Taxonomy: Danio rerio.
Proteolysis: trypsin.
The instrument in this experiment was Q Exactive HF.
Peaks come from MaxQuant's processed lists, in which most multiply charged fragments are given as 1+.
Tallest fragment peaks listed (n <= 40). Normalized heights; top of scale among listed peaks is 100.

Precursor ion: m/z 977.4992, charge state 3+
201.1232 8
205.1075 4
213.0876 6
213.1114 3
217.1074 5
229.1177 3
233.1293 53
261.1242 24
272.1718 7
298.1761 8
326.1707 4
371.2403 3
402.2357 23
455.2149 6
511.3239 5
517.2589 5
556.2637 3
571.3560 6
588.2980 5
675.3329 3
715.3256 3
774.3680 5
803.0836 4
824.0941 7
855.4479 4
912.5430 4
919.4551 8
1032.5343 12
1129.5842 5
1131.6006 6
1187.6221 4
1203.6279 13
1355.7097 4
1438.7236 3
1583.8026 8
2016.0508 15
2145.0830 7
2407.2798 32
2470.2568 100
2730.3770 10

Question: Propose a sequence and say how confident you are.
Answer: {"SLPYPDLETFAIDLSHVLAM[+15.9949]IADGPTK": "99%"}

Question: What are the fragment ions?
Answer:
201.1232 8 b_2
205.1075 4 n/a
213.0876 6 int(PD)
213.1114 3 n/a
217.1074 5 n/a
229.1177 3 int(DL)
233.1293 53 int(PY-CO)
261.1242 24 int(PY)
272.1718 7 n/a
298.1761 8 b_3
326.1707 4 int(PDL)
371.2403 3 n/a
402.2357 23 y_4
455.2149 6 int(PDLE)
511.3239 5 n/a
517.2589 5 y_5
556.2637 3 int(PDLET)
571.3560 6 n/a
588.2980 5 y_6
675.3329 3 n/a
715.3256 3 int(PYPDLE)
774.3680 5 n/a
803.0836 4 n/a
824.0941 7 n/a
855.4479 4 n/a
912.5430 4 n/a
919.4551 8 y_9
1032.5343 12 y_10
1129.5842 5 y_21(2+)
1131.6006 6 y_11
1187.6221 4 n/a
1203.6279 13 n/a
1355.7097 4 y_13
1438.7236 3 n/a
1583.8026 8 y_15
2016.0508 15 y_19
2145.0830 7 y_20
2407.2798 32 n/a
2470.2568 100 y_23
2730.3770 10 y_25